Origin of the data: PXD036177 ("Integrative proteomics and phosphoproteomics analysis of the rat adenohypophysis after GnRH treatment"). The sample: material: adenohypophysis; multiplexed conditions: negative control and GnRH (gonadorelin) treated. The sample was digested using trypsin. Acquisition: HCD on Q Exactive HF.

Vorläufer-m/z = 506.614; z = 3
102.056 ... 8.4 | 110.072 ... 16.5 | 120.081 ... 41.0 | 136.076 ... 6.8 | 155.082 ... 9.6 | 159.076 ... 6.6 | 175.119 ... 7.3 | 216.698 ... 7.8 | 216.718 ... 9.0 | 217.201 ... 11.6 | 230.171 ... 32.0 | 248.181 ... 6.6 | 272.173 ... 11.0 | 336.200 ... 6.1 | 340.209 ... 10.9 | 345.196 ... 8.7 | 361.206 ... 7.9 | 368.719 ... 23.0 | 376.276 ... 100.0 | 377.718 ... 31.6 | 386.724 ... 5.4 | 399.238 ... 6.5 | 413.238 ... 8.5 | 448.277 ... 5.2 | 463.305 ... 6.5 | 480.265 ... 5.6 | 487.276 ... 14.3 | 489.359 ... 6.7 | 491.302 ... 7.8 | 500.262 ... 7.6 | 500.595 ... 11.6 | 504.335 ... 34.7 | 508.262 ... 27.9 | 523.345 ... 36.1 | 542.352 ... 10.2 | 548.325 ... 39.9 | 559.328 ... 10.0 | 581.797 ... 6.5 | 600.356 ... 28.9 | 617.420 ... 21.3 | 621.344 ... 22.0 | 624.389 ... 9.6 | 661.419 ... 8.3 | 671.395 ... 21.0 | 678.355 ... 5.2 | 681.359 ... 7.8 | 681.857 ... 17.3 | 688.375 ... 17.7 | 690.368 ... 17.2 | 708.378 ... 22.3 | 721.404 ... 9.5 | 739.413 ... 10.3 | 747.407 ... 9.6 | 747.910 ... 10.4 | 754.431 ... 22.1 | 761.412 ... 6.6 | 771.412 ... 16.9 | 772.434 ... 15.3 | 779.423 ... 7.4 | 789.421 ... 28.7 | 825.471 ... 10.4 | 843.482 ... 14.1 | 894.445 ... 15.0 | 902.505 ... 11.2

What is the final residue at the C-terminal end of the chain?
Lysine (K)

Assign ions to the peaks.
376.28 → y(1)
523.35 → y(2)
624.39 → y(3)
739.41 → y(4)
345.20 → b(1)
508.26 → b(2)
621.34 → b(3)
708.38 → b(4)
779.42 → b(5)
894.45 → b(6)
721.40 → y(4)-H2O
361.21 → y(4)-H2O++
690.37 → b(4)-H2O
761.41 → b(5)-H2O
480.27 → a(2)
120.08 → Imm-F
136.08 → Imm-Y
230.17 → whole tag

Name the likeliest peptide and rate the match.
[+229.1629]-DYLSADTFK[+229.1629]
Confidence: high
Next best: none found
Probably mixed in: [+229.1629]-SLEETIIQK[+229.1629] (3+), giving y(2) 504.34, b(3) 559.33, y(3) 617.42, b(4) 688.38, b(5) 789.42, b(6) 902.51